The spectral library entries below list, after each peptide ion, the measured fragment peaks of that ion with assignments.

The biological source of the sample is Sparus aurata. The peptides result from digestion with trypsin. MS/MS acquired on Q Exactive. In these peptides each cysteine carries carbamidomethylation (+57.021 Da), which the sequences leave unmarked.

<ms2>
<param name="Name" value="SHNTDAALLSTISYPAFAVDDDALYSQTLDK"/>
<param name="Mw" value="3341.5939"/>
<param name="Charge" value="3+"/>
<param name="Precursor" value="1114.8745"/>
<mzs>244.001 256.956 262.140 272.170 284.160 316.165 321.140 375.223 387.201 442.242 446.271 476.268 585.358 595.390 599.267 604.323 632.350 655.212 689.373 691.360 697.289 768.422 810.370 854.423 877.448 898.536 923.453 934.946 964.440 976.522 992.478 1010.487 1039.551 1075.514 1093.522 1136.554 1153.574 1206.614 1237.598 1293.640 1368.629 1383.623 1425.651 1456.702 1474.708 1482.696 1496.696 1553.728 1567.723 1568.731 1700.807 1701.790 1769.002 1868.891 2124.227 2158.405 2408.128 2513.393</mzs>
<intensities>109 113 107 131 227 311 117 149 286 131 252 156 331 118 218 128 125 125 222 399 523 137 1000 438 493 137 493 187 152 210 179 232 168 175 183 368 250 303 261 217 191 536 294 197 325 368 326 224 224 269 222 226 157 536 139 157 157 157</intensities>
<assignment>"" "" "y2" "" "" "internal PAF" "" "y3" "internal PAFA" "" "" "y4" "" "" "" "y5" "" "" "" "y6" "b7" "" "b8" "y7" "" "" "b9" "y17(2+)" "" "" "b10-H2O" "b10" "" "" "b11-H2O" "y10-NH3" "y10" "b12-H2O" "" "b13-H2O" "" "y12" "b27-NH3(2+)" "b14-H2O" "b14" "y13" "" "y14" "" "" "y15" "" "" "y17" "" "" "" ""</assignment>
</ms2>
Confidence: almost certain

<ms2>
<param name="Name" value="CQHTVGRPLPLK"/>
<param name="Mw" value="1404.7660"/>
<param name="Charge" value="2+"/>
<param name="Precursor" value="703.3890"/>
<mzs>101.071 105.793 110.071 121.000 129.066 129.102 130.086 133.043 143.169 147.113 165.294 166.756 173.092 175.119 175.503 178.064 183.149 195.138 196.558 200.102 201.087 228.601 258.108 260.196 272.070 283.032 283.046 289.096 301.151 320.134 329.145 357.249 367.158 408.142 426.154 436.741 442.259 457.450 525.267 527.201 550.336 559.344 564.067 574.301 622.319 626.272 630.335 654.315 685.380 685.871 694.382 694.882 723.057 780.509 786.247 879.578 949.465 963.597 980.623 1021.533 1049.525 1114.492 1117.676 1216.858</mzs>
<intensities>367 94 1000 95 141 367 138 182 97 331 101 105 94 107 109 424 102 101 141 146 247 109 362 148 128 113 140 211 182 175 225 498 118 204 283 115 142 96 124 178 300 343 106 107 170 140 204 108 106 219 175 427 114 475 150 516 798 117 726 178 205 139 427 131</intensities>
<assignment>"immonium Q" "" "immonium H" "" "" "y1-H2O" "y1-NH3" "a1" "" "y1" "" "" "" "" "" "" "" "" "" "" "" "" "" "y2" "b2-NH3" "" "" "b2" "" "" "" "y3" "" "b3-H2O" "b3" "" "" "" "b9(2+)" "b4" "y10-H2O(2+)" "y10(2+)" "" "" "" "b5" "b11(2+)" "" "" "" "precursor-H2O(2+)" "precursor-NH3(2+)" "" "y7" "" "y8" "" "y9-NH3" "y9" "a9" "b9" "" "y10" ""</assignment>
</ms2>
Confidence: almost certain

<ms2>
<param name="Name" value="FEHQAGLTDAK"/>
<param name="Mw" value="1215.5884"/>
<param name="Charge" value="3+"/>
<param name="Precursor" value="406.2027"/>
<mzs>86.097 101.071 101.108 102.055 104.053 110.072 116.071 120.081 129.102 130.086 136.076 141.102 143.081 143.118 147.113 156.076 159.092 161.092 171.149 175.119 186.124 187.107 189.087 192.102 200.139 202.086 204.134 217.081 218.150 219.113 221.103 237.123 239.114 249.098 265.118 267.108 278.114 284.629 288.202 293.142 333.177 335.174 349.150 372.198 377.156 410.691 412.163 414.177 430.172 434.225 436.197 466.208 486.208 497.256 520.255 542.235 558.278 597.242 604.331 615.248 622.274 670.296 683.317 820.374</mzs>
<intensities>750 265 50 95 131 831 59 1000 740 357 621 50 65 62 453 54 91 133 65 100 136 62 60 66 87 56 372 90 531 62 192 510 59 399 135 343 68 74 70 63 85 122 75 73 78 142 78 96 109 209 100 112 69 65 104 67 180 73 126 50 94 114 164 61</intensities>
<assignment>"immonium L/I" "immonium Q" "immonium K" "immonium E" "" "immonium H" "" "immonium F" "y1-H2O" "y1-NH3" "" "" "" "" "y1" "" "" "" "" "" "" "" "" "" "y2-H2O" "" "" "" "y2" "" "" "" "" "" "" "" "" "" "" "" "y3" "" "" "" "" "" "" "b3" "" "y4" "" "" "" "" "" "b4" "" "" "y6" "" "" "b6" "" ""</assignment>
</ms2>
Confidence: almost certain

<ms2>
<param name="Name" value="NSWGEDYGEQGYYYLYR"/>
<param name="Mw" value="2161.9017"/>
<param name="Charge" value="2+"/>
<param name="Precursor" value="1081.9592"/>
<mzs>159.092 175.119 202.082 242.289 310.749 338.181 356.125 356.810 370.113 388.163 410.142 451.266 469.204 556.207 600.301 614.326 627.902 735.657 778.398 997.474 1125.536 1150.965 1173.582 1254.585 1311.597 1450.651 1451.647 1474.663 1475.666 1487.513 1517.900 1563.733 1589.687 1775.745 1962.812 2227.278</mzs>
<intensities>967 285 248 135 157 279 181 145 138 267 146 350 216 146 199 257 182 157 182 622 415 187 157 207 1000 314 406 476 598 170 166 288 373 643 242 188</intensities>
<assignment>"immonium W" "y1" "b2" "" "" "y2" "" "" "" "b3" "" "y3" "" "b5-H2O" "" "y4" "" "" "" "y7" "y8" "" "" "y9" "y10" "" "" "y11" "y11+i" "" "" "" "y12" "y14" "" ""</assignment>
</ms2>
Confidence: almost certain